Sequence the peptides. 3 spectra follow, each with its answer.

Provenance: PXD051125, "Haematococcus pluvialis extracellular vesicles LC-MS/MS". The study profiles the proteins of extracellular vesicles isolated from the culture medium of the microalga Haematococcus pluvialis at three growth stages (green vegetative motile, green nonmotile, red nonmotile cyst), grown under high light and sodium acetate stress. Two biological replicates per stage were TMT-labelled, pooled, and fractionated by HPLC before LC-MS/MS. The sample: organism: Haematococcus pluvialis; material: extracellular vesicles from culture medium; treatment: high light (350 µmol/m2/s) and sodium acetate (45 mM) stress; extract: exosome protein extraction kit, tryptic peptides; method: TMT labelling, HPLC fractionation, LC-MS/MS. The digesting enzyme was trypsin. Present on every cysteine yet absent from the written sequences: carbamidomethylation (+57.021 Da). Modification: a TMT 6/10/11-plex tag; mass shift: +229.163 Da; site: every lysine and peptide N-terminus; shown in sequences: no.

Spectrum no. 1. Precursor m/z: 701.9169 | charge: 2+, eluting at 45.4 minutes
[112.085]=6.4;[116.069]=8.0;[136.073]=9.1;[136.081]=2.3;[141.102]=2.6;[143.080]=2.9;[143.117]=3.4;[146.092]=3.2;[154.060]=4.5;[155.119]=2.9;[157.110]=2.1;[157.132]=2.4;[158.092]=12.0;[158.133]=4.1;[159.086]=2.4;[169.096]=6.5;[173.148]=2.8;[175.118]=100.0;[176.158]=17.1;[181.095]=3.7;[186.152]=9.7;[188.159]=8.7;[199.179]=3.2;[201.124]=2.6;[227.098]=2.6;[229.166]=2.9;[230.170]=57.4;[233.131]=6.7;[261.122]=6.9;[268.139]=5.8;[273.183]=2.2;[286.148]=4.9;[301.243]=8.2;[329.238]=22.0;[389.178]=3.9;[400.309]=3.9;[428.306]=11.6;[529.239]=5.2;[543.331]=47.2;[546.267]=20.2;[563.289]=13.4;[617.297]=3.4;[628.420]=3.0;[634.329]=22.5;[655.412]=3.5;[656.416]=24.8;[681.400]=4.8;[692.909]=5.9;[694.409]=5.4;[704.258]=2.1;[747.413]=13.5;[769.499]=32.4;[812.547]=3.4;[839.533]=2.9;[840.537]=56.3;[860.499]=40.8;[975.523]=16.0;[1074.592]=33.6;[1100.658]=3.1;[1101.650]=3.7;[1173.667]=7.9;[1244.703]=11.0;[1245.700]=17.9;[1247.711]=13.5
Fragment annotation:
y1 175.12
whole tag 230.17
b6 840.54
b3 543.33
y7 860.50
y9 1074.59
b5 769.50
b4 656.42
y5 634.33
b1 329.24
y4-NH3 546.27
y8 975.52
y6 747.41
y4 563.29
y1-NH3 158.09
b2 428.31
Y immonium 136.07
a1 301.24
internal-PY 261.12
internal-AP 169.10
precursor-H2O²⁺ 692.91
y2-NH3 286.15
a2 400.31
a6 812.55
y5-NH3 617.30
b8 1100.66
a4 628.42
internal-AP-CO 141.10
Putative IDs:
  VVDLLAPYQR 0.99

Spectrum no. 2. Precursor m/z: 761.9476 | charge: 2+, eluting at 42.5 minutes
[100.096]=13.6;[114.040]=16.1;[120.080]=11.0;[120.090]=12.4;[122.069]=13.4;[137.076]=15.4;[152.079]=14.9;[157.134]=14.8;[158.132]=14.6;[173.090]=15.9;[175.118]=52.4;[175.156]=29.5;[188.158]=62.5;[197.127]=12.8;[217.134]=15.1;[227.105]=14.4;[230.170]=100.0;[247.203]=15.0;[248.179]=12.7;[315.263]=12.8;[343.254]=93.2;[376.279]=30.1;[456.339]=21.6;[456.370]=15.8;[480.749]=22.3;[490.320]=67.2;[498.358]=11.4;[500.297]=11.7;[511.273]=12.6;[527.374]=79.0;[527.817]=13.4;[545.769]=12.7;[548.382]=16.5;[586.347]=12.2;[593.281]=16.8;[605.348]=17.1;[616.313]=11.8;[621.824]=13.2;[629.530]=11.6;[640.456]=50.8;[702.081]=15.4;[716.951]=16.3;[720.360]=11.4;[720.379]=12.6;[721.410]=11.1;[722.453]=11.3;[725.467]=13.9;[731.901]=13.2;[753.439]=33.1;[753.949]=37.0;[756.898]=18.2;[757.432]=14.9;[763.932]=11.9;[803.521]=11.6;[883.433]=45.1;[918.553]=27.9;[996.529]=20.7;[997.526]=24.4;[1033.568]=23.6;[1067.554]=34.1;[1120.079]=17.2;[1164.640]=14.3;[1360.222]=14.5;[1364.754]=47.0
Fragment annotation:
whole tag 230.17
b1 343.25
b3 527.37
y2 490.32
b4 640.46
y5 883.43
y7 1067.55
precursor-NH3²⁺ 753.44
y1 376.28
b6 918.55
y6+i 997.53
b7 1033.57
b2 456.34
y6 996.53
y3 605.35
a1 315.26
y4 720.38
b5 803.52
Putative IDs:
  LIALYDDNK 0.99

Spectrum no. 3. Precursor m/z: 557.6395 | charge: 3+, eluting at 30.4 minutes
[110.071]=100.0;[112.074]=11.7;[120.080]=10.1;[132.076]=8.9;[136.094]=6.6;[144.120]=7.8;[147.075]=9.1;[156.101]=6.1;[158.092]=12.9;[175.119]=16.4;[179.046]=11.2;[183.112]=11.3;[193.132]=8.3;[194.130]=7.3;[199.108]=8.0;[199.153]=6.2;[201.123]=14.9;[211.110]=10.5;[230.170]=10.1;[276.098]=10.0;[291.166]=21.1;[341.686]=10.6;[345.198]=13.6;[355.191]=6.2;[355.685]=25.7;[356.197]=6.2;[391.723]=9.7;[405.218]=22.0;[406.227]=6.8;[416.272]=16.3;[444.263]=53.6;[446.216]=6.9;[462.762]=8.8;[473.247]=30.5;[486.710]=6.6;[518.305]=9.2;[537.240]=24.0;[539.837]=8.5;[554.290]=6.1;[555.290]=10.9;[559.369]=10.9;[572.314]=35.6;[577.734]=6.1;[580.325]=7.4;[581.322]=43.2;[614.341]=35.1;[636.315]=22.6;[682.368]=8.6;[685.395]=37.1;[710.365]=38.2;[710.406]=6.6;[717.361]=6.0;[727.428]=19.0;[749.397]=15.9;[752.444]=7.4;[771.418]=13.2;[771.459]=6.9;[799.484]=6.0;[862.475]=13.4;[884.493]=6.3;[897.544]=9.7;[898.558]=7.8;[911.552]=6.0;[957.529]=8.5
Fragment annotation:
H immonium 110.07
b2 444.26
b3 581.32
b4 710.37
y7-CH4SO 685.40
y6-CH4SO 572.31
y11²⁺ 614.34
y5-CH4SO 473.25
b4²⁺ 355.69
y5 537.24
y6 636.32
b5²⁺ 405.22
b3²⁺ 291.17
y1 175.12
a2 416.27
y7 749.40
b1 345.20
y8 862.48
y1-NH3 158.09
whole tag 230.17
y9-CH4SO 897.54
b7²⁺ 518.31
a4 682.37
Putative IDs:
  DVHEVLLVGGM[+15.9949]TR 0.99